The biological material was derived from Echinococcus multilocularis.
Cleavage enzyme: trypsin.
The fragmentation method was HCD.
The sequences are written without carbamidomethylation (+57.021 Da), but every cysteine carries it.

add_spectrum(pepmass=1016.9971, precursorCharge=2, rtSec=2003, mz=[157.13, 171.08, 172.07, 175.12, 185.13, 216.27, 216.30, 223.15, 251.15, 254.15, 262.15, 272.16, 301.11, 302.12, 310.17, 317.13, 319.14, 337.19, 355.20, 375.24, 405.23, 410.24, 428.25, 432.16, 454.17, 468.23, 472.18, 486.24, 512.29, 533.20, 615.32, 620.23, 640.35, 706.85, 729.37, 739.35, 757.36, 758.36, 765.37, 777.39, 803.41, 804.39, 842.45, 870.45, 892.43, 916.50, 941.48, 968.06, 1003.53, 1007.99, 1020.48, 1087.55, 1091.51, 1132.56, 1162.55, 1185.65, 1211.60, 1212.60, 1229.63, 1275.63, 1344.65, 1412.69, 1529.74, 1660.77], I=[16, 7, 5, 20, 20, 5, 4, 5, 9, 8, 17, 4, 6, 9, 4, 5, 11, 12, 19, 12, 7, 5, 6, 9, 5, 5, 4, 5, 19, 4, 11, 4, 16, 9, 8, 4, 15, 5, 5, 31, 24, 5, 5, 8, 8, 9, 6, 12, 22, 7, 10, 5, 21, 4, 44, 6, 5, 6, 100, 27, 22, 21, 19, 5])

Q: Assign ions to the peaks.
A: 175.12: y1 | 262.15: y2 | 375.24: y3 | 512.29: y4 | 640.35: y5 | 803.41: y6 | 916.50: y7 | 1003.53: y8 | 1229.63: y10 | 615.32: y10 2+ | 1344.65: y11 | 1529.74: y13 | 765.37: y13 2+ | 1660.77: y14 | 185.13: b2 | 272.16: b3 | 1212.60: y10-NH3 | 254.15: b3-H2O | 355.20: b4-H2O | 486.24: b5-H2O | 157.13: a2 | 1007.99: precursor-H2O 2+ | 223.15: internal HL-CO | 251.15: internal HL | 301.11: internal GQD | 317.13: internal MGQ | 432.16: internal MGQD

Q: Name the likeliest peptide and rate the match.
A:
1. ALSTMGQDPESLYQHLSR: 0.90

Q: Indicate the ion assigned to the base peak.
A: The ion y10 accounts for m/z 1229.63: the last 10 residues (PESLYQHLSR), charge 1+.

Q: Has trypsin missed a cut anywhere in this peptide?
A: No site was missed.

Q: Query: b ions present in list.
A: b2 and b3.